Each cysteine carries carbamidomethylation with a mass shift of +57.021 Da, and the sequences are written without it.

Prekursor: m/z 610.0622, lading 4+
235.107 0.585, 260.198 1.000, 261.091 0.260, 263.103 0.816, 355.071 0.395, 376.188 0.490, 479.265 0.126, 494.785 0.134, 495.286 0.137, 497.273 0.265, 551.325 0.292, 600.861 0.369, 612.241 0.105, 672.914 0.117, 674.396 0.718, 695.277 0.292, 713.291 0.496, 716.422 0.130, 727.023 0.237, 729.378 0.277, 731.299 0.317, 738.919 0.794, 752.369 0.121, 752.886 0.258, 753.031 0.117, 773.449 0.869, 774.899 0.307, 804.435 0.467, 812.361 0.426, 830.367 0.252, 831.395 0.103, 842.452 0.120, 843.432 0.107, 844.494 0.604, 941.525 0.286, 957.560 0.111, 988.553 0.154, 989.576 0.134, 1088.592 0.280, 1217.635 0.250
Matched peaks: 260.198 y2+ | 988.553 y8+ | 494.785 y8++ | 551.325 y9++ | 600.861 y10++ | 674.396 y11++ | 738.919 y12++ | 804.435 y13++ | 731.299 b6+ | 830.367 b7+ | 612.241 b5-H2O+ | 713.291 b6-H2O+ | 812.361 b7-H2O+ | 235.107 internal-SF | 261.091 internal-ME | 376.188 internal-EFV | 495.286 y8++ isotope
Best hit: EEHSFTVMEFVLPRFNVDLK [good]
Modified residues: none | Elemental formula: C112H169N27O32S | Theoretical neutral mass: 2436.2148 Da | Matched intensity: 53% | Cleavages seen: 8 of 19 | Observed mass: 2436.220 Da | Residues the ladder does not order: E1-T6, P13-D18, L19-K20

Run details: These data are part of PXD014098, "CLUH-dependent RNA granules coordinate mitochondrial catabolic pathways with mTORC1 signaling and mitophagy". The sample analysed here came from Mus musculus. Experimental condition: material: primary hepatocytes; genotype: liver-specific Cluh knockout. Digestion protease: trypsin. MS2 spectra: HCD, acquired on Q Exactive.